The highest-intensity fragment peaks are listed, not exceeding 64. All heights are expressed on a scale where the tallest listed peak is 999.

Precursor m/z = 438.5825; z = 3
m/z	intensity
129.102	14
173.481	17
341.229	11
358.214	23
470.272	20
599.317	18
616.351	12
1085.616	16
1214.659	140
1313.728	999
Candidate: RALEEGRVREV, probability 90%
Mods: none
Monoisotopic mass: 1312.7211 Da
Intensity explained: 84%
Bonds covered: 3 of 10
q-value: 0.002
Source protein: Branched-chain-amino-acid aminotransferase, mitochondrial (BCAT2, O15382)
Protein positions: 325-335
Measured neutral mass: 1312.726 Da
Order taken from the database: R1-L3, G6-V11
Ion assignments: y6(2+) at 358.214, b3 at 341.229, b4 at 470.272, b5 at 599.317, prec at 1313.728

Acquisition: Species: Homo sapiens. The study characterises the HLA class I immunopeptidome of an Ewing sarcoma cell line expressing HLA-A*02:01 to find presented epitopes of the tumour-associated antigen LOXHD1. Cells were analysed before and after interferon gamma exposure, and the eluted peptides were fractionated into pools before LC-MS. Experimental condition: run type: fraction series; strain: SK-N-MC expressing HLA-A*02:01; material: cells; health: Ewing sarcoma; treatment: untreated; extract: HLA class I peptides (bb7.2 immunoprecipitation); fraction: 2. Undigested sample; no protease applied. Spectra were acquired on Orbitrap Fusion.